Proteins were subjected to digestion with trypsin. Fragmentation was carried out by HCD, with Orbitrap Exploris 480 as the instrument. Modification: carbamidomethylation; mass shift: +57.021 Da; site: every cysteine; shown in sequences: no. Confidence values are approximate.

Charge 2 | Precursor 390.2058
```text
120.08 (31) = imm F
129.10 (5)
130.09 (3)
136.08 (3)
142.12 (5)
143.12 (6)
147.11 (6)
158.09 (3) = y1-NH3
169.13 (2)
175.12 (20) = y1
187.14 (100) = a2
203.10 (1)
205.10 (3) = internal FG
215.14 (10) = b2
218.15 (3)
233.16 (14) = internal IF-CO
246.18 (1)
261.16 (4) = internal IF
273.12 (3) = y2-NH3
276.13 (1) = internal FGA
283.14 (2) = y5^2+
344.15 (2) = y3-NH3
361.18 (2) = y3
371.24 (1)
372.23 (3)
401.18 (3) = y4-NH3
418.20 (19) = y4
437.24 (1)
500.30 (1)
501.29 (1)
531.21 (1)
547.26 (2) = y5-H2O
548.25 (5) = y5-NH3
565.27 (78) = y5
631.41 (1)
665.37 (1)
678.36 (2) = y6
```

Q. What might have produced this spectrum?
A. TIFGADR
How sure: high
Runners-up: nothing close